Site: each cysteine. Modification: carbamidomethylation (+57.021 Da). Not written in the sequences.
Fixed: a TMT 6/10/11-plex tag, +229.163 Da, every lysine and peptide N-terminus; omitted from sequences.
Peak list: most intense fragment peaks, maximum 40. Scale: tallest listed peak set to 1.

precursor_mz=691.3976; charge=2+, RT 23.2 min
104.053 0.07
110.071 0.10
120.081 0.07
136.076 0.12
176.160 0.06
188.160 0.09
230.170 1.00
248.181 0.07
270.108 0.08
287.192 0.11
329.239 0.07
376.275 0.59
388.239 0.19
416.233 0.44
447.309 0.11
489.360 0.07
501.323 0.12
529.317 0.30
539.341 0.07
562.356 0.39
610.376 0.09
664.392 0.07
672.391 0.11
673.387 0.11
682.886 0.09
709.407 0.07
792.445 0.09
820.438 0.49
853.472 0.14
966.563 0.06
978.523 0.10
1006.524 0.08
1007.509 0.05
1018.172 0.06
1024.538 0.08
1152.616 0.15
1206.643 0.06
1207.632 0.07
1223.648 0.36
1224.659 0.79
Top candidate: GELYQWK
Confidence: secure
Modified residues: only the fixed ones
Elemental formula: C60[13C]8H102N12[15N]2O16
Monoisotopic mass: 1380.7807 Da
Precursor error: -0.1 ppm
Intensity explained: 61%
Taxon: Gallus gallus
Order taken from the database: Y4-Q5
Assignments:
- imm(Y), 136.08
- whole tag, 230.17
- b1, 287.19
- y1, 376.28
- a2, 388.24
- b2, 416.23
- a3, 501.32
- b3, 529.32
- y2, 562.36
- y3-17, 673.39
- parent-17(2+), 682.89
- a5, 792.45
- b5, 820.44
- y4, 853.47
- y5, 966.56
- a6, 978.52
- b6, 1006.52

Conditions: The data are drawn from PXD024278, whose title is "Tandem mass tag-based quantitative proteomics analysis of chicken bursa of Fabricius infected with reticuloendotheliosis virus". The specimen is from Gallus gallus. Sample conditions: strain: specific-pathogen-free chicken; material: bursa of Fabricius; fraction: 5. The enzyme used for digestion was trypsin. Fragmentation: HCD; instrument: Q Exactive Plus.